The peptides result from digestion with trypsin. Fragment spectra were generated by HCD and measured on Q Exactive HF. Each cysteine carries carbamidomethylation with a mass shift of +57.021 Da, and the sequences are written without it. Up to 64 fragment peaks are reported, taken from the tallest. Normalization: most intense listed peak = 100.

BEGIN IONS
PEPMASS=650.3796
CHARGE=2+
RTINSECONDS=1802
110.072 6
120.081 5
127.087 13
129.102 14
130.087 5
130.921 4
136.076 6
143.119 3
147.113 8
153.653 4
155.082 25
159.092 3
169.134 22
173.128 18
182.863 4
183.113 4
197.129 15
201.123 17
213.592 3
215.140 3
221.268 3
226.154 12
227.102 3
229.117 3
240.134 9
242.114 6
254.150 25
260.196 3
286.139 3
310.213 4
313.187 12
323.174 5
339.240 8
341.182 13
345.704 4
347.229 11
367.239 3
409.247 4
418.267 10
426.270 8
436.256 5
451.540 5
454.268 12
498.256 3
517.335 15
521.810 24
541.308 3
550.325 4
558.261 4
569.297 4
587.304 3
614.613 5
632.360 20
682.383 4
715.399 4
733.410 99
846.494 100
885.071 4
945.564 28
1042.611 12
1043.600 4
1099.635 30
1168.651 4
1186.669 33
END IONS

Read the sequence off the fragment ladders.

The precursor appears at m/z 650.3796 with charge 2+; its neutral mass is 1298.745 Da.

y series, reading in from the C-terminus, initial value water plus a proton (19.018):
y1 147.113: +128.095 = K
y2 260.196: +113.083 = L/I
y3 347.229: +87.033 = S
y4 418.267: +71.038 = A
y5 517.335: +99.068 = V
y6 632.360: +115.025 = D
y7 733.410: +101.050 = T
y8 846.494: +113.084 = L/I
y9 945.564: +99.070 = V
y10 1042.611: +97.047 = P
y11 1099.635: +57.024 = G
y12 1186.669: +87.034 = S
MH+ minus the last y ion: 113.08 = L/I

From a start of one proton (1.007), the b ions read from the N-terminal end:
b2 201.123: +200.116 = a mass that would fit L/I + S, or T + V
b? 454.268: +253.145 = a mass that would fit P + R

Calculated mass 1298.745 Da; matched peptide ISGPVITDVASLK. Telling L from I takes more than these masses.

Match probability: 99%
Marked peaks:
127.09: internal-GP-CO
129.10: y1-H2O
130.09: y1-NH3
147.11: y1
155.08: internal-GP
169.13: internal-PV-CO
173.13: a2
183.11: b2-H2O
197.13: internal-PV
201.12: b2
215.14: internal-IT
240.13: b3-H2O
242.11: internal-SGP
254.15: internal-GPV
260.20: y2
286.14: internal-DVA
310.21: internal-PVI
341.18: internal-SGPV
347.23: y3
418.27: y4
426.27: a5
436.26: b5-H2O
454.27: b5
517.34: y5
521.81: y10++
550.33: y11++
632.36: y6
715.40: y7-H2O
733.41: y7
846.49: y8
945.56: y9
1042.61: y10
1099.64: y11
1168.65: y12-H2O
1186.67: y12